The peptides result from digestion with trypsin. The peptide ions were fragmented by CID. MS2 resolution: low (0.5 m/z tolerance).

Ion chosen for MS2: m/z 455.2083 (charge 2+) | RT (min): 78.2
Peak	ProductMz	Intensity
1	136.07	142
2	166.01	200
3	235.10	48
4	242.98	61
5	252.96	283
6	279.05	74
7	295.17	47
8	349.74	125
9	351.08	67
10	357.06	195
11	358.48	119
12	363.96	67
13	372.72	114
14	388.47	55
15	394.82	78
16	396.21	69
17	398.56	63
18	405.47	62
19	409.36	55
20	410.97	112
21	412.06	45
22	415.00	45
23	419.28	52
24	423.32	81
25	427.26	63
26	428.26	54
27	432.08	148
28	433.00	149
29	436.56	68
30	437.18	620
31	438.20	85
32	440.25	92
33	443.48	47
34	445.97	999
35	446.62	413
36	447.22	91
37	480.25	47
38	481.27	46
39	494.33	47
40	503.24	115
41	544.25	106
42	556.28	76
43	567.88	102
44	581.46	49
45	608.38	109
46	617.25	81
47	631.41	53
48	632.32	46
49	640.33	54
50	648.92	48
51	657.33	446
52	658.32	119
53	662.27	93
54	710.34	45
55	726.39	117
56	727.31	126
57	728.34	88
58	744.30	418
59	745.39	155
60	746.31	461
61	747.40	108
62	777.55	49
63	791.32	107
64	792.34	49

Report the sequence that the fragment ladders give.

The neutral mass of the precursor (m/z 455.2083, 2+) is 908.402 Da.

y ladder, starting at 19.018 for water plus a proton, read from the C-terminus:
y1 166.01: +146.99 = F
y2 252.96: +86.95 = S
y4 503.24: +250.28 = a gap consistent with C + F, or C + M(+15.99), or H + L/I, or S + Y
y5 631.41: +128.17 = K/Q
y6 746.31: +114.90 = D
Interval from the last y ion to the full peptide (MH+): 163.10 = Y

b ladder, read from the N-terminal end, beginning with a proton (1.007):
b2 279.05: +278.04 = a gap consistent with D + Y, or F + M, or M + M(+15.99)
b4 544.25: +265.20 = a gap consistent with H + K/Q
b5 657.33: +113.08 = L/I
b6 744.30: +86.97 = S
Gap between the last b ion and the whole peptide (MH+, less water): 147.10 = F

b 544.25 plus y 503.24 differs from the neutral mass plus two protons by 137.07 = H

The matching sequence is YDQHLSF, which has a calculated mass of 908.403 Da. The ladders do not distinguish L from I or K from Q.

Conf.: 99%
Annotated peaks:
166.01  y1
252.96  y2
503.24  y4
631.41  y5
746.31  y6
279.05  b2
544.25  b4
657.33  b5
744.30  b6
372.72  b6++
235.10  y2-H2O
640.33  b5-NH3
726.39  b6-H2O
727.31  b6-NH3
445.97  p-H2O++
658.32  b5 iso1
745.39  b6 iso1
747.40  y6 iso1